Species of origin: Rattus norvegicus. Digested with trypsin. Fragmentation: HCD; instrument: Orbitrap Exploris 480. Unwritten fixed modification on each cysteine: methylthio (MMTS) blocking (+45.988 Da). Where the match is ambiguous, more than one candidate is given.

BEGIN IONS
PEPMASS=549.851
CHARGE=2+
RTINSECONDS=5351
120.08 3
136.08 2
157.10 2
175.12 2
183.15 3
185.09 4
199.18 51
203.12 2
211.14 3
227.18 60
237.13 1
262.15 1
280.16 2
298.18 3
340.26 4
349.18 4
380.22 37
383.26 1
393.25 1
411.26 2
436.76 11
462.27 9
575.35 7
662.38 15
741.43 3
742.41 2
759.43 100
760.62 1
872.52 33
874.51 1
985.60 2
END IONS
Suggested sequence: LILPSIISSR
Assignment confidence: 0.99
PTMs: none
Chemical formula: C50H91N13O14
Monoisotopic mass: 1097.6808 Da
Matched intensity: 97%
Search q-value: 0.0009
From protein: Methanethiol oxidase (Selenbp1, Q8VIF7)
Location: 94-103
Protein's organism: Rattus norvegicus
Neutral mass: 1097.687 Da
Order not fixed by the main ion series: none
Fragment matches: 759.43 (y7); 227.18 (b2); 199.18 (a2); 380.22 (y7^2); 872.52 (y8); 662.38 (y6); 436.76 (y8^2); 462.27 (y4); 575.35 (y5); 349.18 (y3); 185.09 (int(PS)); 340.26 (b3); 298.18 (int(LPS)); 183.15 (int(LP-CO)); 211.14 (int(LP)); 741.43 (y7-H2O); 175.12 (y1); 411.26 (int(ILPS)); 742.41 (y7-NH3); 280.16 (int(LPS-H2O)); 157.10 (int(PS-CO)); 985.60 (y9); 262.15 (y2)